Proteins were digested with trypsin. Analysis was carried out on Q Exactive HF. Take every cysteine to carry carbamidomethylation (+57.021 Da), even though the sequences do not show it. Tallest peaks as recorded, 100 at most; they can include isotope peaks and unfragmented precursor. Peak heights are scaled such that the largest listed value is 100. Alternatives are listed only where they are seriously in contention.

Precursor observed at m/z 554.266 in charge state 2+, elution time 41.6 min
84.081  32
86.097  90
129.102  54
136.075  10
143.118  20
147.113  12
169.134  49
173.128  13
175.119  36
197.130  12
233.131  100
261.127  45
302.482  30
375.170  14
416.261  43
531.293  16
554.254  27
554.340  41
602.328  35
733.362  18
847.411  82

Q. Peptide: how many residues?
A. It has 10 residues.

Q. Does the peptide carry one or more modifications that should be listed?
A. Yes. Modification entry: oxidation on M1.

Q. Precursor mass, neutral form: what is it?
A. In daltons, 1106.517, from (m/z − 1.00728) × 2.

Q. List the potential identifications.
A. M[Oxidation]LNMADGLAR (high)

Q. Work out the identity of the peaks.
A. immonium L/I at 86.097 | y1 at 175.119 | b2-CH4SO at 197.130 | a2 at 233.131 | b2 at 261.127 | b3 at 375.170 | y4 at 416.261 | y5 at 531.293 | y6 at 602.328 | y7 at 733.362 | y8 at 847.411

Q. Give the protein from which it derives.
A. CCA tRNA nucleotidyltransferase (F6W70_17030, A0AAD3WZQ4, Microbacterium maritypicum), residues 1 to 10 (other genes whose proteins hold it: 3).